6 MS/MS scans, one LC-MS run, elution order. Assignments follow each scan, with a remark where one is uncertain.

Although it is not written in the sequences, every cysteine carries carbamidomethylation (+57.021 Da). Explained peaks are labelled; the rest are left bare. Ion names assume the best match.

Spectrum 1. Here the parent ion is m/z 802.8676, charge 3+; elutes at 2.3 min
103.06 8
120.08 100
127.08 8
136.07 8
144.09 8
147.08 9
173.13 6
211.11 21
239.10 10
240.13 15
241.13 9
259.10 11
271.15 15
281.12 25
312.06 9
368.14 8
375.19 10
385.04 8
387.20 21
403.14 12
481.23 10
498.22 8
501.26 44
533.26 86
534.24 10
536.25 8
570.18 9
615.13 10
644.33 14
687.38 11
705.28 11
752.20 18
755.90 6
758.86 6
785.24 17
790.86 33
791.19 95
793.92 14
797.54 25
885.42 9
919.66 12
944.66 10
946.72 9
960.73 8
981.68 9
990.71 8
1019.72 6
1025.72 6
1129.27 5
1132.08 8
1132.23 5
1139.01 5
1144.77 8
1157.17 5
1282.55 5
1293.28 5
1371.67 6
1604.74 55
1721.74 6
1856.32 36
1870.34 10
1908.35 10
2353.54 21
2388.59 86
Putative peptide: unassigned
Measured neutral mass: 2405.581 Da

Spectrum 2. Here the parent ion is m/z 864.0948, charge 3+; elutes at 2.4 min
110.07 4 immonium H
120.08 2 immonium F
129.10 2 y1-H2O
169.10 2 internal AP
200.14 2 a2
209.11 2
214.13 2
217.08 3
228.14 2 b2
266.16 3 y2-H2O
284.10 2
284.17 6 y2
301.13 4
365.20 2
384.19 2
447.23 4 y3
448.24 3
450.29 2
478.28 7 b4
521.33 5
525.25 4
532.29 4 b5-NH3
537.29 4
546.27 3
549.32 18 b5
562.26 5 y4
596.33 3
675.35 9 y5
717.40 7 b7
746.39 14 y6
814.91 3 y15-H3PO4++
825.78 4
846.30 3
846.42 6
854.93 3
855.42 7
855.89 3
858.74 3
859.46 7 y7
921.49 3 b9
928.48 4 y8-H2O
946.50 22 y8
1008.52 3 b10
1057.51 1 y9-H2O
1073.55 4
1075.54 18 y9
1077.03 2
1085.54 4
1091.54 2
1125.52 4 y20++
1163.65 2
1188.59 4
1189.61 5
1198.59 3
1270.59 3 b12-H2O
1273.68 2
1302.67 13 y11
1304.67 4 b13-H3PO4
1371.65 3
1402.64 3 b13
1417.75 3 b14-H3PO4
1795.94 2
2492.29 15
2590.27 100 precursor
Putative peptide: LNIHAPAFGST[Phospho]VNLESLALDYHK (55%); else LNIHAPAFGS[Phospho]TVNLESLALDYHK (40%)
Measured neutral mass: 2589.263 Da

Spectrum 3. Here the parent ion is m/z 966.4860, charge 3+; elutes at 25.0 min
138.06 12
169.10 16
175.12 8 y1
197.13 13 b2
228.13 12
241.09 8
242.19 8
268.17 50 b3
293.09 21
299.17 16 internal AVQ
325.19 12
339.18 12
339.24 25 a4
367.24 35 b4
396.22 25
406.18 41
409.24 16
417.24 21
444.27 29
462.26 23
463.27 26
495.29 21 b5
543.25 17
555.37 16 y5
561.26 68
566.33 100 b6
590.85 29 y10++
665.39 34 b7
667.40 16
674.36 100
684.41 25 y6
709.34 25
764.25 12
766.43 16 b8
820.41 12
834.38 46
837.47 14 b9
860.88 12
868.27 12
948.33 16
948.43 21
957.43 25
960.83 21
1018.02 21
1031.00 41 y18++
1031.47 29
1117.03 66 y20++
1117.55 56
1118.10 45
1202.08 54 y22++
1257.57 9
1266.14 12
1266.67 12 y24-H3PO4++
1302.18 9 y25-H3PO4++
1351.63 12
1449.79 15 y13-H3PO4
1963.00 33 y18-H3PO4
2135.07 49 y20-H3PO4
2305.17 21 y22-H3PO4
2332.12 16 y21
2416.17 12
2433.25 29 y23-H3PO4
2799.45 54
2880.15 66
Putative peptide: VPAVQAVTAPTAEDEAS[Phospho]PRKDEAPVIR (90%); else VPAVQAVTAPT[Phospho]AEDEASPRKDEAPVIR (5%)
Explained intensity: 43%
Measured neutral mass: 2896.436 Da

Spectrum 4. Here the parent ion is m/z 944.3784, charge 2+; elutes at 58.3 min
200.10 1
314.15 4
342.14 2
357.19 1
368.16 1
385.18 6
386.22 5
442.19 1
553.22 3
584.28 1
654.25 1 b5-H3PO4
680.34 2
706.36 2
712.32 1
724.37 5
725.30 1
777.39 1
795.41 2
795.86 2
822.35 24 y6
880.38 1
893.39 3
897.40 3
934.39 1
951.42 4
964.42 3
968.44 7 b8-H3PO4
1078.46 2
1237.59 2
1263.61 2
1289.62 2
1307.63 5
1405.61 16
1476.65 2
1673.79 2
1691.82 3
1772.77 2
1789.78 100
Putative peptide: LDY[Phospho]T[Phospho]VVSKQNEEM[Oxidation]R (30%); else LDY[Phospho]TVVS[Phospho]KQNEEM[Oxidation]R (25%); else LDYT[Phospho]VVS[Phospho]KQNEEM[Oxidation]R (5%)
Measured neutral mass: 1886.742 Da

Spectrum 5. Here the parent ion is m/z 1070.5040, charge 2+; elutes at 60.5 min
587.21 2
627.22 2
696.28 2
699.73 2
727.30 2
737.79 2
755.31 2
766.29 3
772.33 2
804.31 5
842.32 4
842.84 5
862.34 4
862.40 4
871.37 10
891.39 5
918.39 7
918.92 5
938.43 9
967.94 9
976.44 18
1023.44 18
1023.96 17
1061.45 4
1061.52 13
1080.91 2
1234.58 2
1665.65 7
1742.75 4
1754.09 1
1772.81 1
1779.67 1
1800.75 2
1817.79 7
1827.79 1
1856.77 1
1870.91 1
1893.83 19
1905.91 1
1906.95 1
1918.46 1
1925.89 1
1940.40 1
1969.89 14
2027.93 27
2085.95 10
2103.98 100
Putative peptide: unidentified
Measured neutral mass: 2138.993 Da

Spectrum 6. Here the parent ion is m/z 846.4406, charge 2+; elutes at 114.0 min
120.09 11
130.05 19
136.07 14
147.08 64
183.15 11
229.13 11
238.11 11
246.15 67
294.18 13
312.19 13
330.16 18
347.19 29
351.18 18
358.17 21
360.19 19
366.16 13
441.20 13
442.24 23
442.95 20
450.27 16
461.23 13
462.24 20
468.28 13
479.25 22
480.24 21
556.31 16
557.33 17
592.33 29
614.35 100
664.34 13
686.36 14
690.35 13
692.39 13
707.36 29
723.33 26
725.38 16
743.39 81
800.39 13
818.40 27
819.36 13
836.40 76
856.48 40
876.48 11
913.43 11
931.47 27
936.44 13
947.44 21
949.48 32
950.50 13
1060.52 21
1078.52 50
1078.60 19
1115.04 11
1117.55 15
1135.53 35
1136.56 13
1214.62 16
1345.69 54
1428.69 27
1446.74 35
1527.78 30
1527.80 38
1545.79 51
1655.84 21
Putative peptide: unknown
Measured neutral mass: 1690.867 Da

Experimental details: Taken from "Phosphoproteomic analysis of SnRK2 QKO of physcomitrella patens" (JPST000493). Phosphopeptide analysis by LC-MS/MS on a TripleTOF 5600; identification with Mascot and label-free quantification with Skyline. Sample conditions: organism: Physcomitrella patens. Protein cleavage by trypsin. The experiment used TripleTOF 5600 as its mass spectrometer.